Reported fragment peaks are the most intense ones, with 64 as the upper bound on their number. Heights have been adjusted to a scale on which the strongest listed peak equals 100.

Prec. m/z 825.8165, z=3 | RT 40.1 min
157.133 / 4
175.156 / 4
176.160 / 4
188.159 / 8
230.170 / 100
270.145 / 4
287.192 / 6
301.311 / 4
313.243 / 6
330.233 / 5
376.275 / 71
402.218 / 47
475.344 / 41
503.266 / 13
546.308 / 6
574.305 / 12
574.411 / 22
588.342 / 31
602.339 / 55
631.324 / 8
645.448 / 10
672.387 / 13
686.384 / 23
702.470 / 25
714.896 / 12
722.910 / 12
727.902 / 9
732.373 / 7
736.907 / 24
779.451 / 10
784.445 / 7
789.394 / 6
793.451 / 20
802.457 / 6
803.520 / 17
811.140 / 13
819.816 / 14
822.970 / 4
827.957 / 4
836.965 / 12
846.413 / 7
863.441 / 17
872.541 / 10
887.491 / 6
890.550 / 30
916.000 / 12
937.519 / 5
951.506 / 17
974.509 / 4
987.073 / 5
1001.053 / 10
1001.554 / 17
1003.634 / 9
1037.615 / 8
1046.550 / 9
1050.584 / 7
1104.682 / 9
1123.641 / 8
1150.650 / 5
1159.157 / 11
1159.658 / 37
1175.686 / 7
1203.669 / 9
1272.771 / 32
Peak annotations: 376.275 -> y1 +K(+229.16); 475.344 -> y2 +V; 574.411 -> y3 +V; 645.448 -> y4 +A; 702.470 -> y5 +G; 803.520 -> y6 +T; 890.550 -> y7 +S; 1003.634 -> y8 +L; 1104.682 -> y9 +T; 1272.771 -> y11 +PA; 872.541 -> y14 2+ +GGK(+229.16); 1037.615 -> y18 2+; 287.192 -> b1 +(+229.16)-G; 402.218 -> b2 +D; 503.266 -> b3 +T; 574.305 -> b4 +A; 631.324 -> b5 +G; 732.373 -> b6 +T; 789.394 -> b7 +G; 846.413 -> b8 +G; 1203.669 -> b9 +K(+229.16); 602.339 -> b9 2+; 686.384 -> b11 2+ +PA; 736.907 -> b12 2+ +T; 793.451 -> b13 2+ +L; 836.965 -> b14 2+ +S; 887.491 -> b15 2+ +T; 916.000 -> b16 2+ +G; 1001.053 -> b18 2+ +AV; 1050.584 -> b19 2+ +V; 727.902 -> b12-H2O 2+; 784.445 -> b13-H2O 2+; 827.957 -> b14-H2O 2+; 546.308 -> a4; 819.816 -> parent-H2O 3+; 270.145 -> int(PAT); 230.170 -> tag ion; 1001.554 -> b18 2+ isotope
Sequence: (+229.16)-GDTAGTGGK(+229.16)PATLSTGAVVK(+229.16) (confidence 99%)
Elemental formula: C99[13C]12H190N25[15N]3O34 | Cleavages seen: 18 of 19 | Neutral mass: 2474.428 Da | Residues whose order the peaks leave open: P10-A11

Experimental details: The peptides come from proteins digested with trypsin.